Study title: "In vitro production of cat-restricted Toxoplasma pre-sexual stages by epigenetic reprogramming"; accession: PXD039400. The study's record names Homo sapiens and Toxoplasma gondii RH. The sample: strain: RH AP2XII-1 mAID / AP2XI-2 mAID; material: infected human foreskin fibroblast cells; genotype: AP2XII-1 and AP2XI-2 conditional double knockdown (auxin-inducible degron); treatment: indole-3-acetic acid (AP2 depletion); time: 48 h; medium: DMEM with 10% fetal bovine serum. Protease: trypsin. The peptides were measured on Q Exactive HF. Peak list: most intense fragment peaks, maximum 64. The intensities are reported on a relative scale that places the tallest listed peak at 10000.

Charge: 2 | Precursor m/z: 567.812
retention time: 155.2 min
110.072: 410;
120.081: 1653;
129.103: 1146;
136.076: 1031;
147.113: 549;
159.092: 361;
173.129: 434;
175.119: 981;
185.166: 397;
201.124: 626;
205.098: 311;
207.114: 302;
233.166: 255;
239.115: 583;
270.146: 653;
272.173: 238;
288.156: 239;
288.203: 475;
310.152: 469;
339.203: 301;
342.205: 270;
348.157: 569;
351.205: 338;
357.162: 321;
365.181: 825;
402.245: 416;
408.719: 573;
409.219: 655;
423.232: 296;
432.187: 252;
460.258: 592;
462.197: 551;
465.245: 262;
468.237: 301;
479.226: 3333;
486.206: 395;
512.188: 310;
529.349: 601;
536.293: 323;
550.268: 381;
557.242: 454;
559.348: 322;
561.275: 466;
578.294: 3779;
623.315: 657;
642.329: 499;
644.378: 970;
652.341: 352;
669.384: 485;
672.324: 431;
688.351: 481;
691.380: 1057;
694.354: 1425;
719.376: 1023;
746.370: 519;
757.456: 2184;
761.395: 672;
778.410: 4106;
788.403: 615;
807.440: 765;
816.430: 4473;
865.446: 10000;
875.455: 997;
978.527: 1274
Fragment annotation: 865.446 -> y7, 778.410 -> y6, 578.294 -> y4, 479.226 -> y3, 978.527 -> y8, 129.103 -> a2, 691.380 -> y5, 365.181 -> y2, 270.146 -> int. ISS-H2O, 201.124 -> int. IS, 348.157 -> y2-NH3, 462.197 -> y3-NH3, 147.113 -> y1, 173.129 -> int. IS-CO, 159.092 -> imm. W, 339.203 -> b4-H2O, 432.187 -> int. VNW[+31.9898], 288.156 -> int. ISS
Leading candidate: GVISSIVNW[+31.9898]K
Estimated confidence: 90%
Mods: dioxidation on W9
Monoisotopic mass: 1133.6081 Da
Bonds covered: 8 of 9
Neutral mass: 1133.609 Da